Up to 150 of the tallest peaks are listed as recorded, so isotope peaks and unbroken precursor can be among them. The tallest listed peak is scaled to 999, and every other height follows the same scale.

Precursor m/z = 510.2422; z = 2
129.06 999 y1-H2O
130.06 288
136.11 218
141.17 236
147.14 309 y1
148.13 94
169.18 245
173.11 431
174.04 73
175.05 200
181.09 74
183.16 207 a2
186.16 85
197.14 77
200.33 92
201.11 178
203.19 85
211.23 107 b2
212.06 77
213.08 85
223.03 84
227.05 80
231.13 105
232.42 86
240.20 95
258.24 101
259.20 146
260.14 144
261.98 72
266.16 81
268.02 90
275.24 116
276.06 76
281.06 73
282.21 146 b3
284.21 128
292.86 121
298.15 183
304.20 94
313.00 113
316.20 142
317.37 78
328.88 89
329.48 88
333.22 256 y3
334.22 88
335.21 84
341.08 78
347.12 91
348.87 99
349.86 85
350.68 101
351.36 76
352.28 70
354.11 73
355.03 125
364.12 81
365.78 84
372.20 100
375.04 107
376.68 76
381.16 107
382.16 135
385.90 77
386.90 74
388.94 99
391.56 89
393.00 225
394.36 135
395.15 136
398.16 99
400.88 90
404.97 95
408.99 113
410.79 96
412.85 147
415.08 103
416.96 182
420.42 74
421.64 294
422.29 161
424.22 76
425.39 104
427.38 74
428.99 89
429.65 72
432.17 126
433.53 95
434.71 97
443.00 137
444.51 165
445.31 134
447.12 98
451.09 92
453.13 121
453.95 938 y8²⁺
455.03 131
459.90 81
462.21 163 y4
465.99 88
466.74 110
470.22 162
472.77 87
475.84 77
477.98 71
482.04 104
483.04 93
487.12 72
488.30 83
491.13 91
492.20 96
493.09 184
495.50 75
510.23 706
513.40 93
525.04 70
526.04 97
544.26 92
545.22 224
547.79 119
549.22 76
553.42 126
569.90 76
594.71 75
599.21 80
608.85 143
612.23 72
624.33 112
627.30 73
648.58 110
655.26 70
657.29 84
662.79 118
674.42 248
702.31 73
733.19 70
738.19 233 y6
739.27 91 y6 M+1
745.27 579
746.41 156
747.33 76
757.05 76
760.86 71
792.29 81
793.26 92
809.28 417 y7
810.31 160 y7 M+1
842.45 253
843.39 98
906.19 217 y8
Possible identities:
1. LPAEM(+15.99)EGEK: near certain
Mods: oxidation on M5 | Theoretical neutral mass: 1018.4641 Da | Precursor error: +5.6 ppm | Matched intensity: 21% | Cleavages seen: 6 of 8 | Species: Rattus norvegicus | Neutral mass: 1018.470 Da

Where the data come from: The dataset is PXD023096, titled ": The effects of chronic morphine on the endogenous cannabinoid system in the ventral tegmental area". The sample analysed here came from Rattus norvegicus. Sample conditions: strain: Sprague Dawley; material: ventral tegmental area tissue; extract: RIPA lysate, SDS-PAGE in-gel trypsin digest. These spectra were measured on Orbitrap Fusion Lumos. The fragment scans are low resolution (about ±0.5 m/z).